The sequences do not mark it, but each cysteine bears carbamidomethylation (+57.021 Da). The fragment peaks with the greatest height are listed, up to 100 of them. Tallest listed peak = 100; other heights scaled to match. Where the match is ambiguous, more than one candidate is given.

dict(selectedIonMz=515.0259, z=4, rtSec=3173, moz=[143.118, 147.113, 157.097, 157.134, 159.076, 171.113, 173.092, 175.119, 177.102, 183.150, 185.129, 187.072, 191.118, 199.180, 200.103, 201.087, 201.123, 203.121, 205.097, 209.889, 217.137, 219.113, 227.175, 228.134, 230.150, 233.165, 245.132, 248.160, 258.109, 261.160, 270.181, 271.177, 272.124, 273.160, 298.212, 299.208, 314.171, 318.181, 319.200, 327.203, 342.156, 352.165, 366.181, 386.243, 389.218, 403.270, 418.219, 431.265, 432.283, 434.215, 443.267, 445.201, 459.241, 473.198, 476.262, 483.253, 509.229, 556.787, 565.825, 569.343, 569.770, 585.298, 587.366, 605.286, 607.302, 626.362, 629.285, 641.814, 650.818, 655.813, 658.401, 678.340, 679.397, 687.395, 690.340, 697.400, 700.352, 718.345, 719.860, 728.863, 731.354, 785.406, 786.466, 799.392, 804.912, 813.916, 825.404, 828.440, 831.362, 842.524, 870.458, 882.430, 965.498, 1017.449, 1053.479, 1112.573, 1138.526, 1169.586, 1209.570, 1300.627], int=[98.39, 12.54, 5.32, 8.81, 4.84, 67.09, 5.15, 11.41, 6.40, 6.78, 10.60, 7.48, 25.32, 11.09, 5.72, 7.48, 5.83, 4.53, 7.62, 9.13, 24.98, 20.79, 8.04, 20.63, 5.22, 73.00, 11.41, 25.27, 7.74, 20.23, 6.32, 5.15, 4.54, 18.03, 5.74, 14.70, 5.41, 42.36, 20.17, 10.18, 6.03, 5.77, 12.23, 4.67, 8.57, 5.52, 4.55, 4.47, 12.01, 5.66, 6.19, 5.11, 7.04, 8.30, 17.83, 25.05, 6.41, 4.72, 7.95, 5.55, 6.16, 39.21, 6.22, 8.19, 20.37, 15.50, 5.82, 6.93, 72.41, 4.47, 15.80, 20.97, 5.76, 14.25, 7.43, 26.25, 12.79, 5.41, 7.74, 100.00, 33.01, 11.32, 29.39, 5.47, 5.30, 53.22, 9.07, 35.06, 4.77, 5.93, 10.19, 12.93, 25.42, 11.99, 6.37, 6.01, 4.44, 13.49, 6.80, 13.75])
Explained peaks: {"147.113": "y1 +K", "248.160": "y2 +T", "319.200": "y3 +A", "432.283": "y4 +L", "569.343": "y5 +H", "626.362": "y6 +G", "697.400": "y7 +A", "828.440": "y8 +M", "965.498": "y9 +H", "483.253": "y9++", "1112.573": "y10 +F", "556.787": "y10++", "1169.586": "y11 +G", "585.298": "y11++", "1300.627": "y12 +M", "650.818": "y12++", "434.215": "y12+++", "700.352": "y13++ +V", "728.863": "y14++ +G", "785.406": "y15++ +L", "813.916": "y16++ +G", "870.458": "y17++ +L", "171.113": "b2 +VA", "318.181": "b3 +F", "431.265": "b4 +L", "230.150": "y2-H2O", "641.814": "y12-H2O++", "719.860": "y14-H2O++", "804.912": "y16-H2O++", "143.118": "a2", "403.270": "a4", "157.097": "int. GV", "157.134": "int. LA-CO", "173.092": "int. AT", "177.102": "int. GF-CO", "185.129": "int. LA", "191.118": "int. AF-CO", "205.097": "int. GF", "219.113": "int. AF", "228.134": "int. GLG", "233.165": "int. FL-CO", "261.160": "int. FL", "270.181": "int. LGV", "327.203": "int. GLGV", "342.156": "int. GFH", "389.218": "int. AFLG", "473.198": "int. MGFH"}
Peptide matches:
#1 VAFLGLGVMGFHMAGHLATK | 99%
PTMs: none | Chemical formula: C95H149N25O22S2 | Calculated mass: 2056.0750 Da | Error: -0.3 ppm | Share of listed intensity explained: 67% | From protein: 3-Hydroxyisobutyrate dehydrogenase (H16_B1657, Q0K0N2) | Residues: 3-22 | Protein's organism: Cupriavidus necator | Precursor neutral mass: 2056.074 Da | Order not fixed by the main ion series: V1-A2

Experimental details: The specimen is from Cupriavidus necator H16. Sample conditions: strain: H16 (DSM 428); genome: GCA_000009285.2; material: whole cells; setting: chemostat steady state; medium: minimal medium, ammonium limitation (fructose carbon source); dilution rate: 0.20 per hour. Digestion was done with trypsin. Instrument = Q Exactive HF; fragmentation = HCD.